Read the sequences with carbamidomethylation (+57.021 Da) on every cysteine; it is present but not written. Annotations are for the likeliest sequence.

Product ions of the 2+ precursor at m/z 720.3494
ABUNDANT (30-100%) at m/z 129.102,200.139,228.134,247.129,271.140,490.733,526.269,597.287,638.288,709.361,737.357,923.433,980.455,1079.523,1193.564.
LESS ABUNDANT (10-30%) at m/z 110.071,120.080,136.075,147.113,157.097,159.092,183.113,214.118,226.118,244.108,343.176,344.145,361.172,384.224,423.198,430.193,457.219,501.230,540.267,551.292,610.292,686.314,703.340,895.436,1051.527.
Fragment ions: y2+ +LD (247.129); y3+ +N (361.172); y6+ +WGV (703.340); b4+ (430.193); b5+ +A (501.230); b6+ +H (638.288); b7+ +V (737.357); b8+ +W (923.433); b9+ +G (980.455); b9++ (490.733); b10+ +V (1079.523); b10++ (540.267); b11+ +N (1193.564); b11++ (597.287); y3-NH3+ (344.145); y6-NH3+ (686.314); a6+ (610.292); a7+ (709.361); a8+ (895.436); a10+ (1051.527); internal-GV-CO (129.102); internal-GV (157.097); internal-NL-CO (200.139); internal-VN (214.118); internal-NL (228.134); internal-WG (244.108); internal-GVN (271.140); internal-VWG (343.176); internal-GVNL (384.224); internal-DAHV (423.198); internal-WGVN (457.219); imm. H (110.071); imm. W (159.092)
Shortlist:
- ADKDAHVWGVNLD [high]
Modified residues: none
Molecular formula: C63H94N18O21
Backbone bonds with an ion: 8 of 12
Observed mass: 1438.684 Da
Specificity: one end was not made by the enzyme
Residues the ladder does not order: A1-D4, L12-D13

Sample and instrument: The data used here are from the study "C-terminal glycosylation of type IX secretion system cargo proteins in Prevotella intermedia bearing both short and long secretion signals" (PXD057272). Source organism: Prevotella intermedia ATCC 25611 = DSM 20706. Sample conditions: strain: ATCC 25611; medium: brain-heart infusion and tryptic soy broth with hemin, vitamin K and cysteine; time: 24 h growth. Enzyme used for proteolysis: trypsin. Mass spectrometer: Orbitrap Fusion Lumos.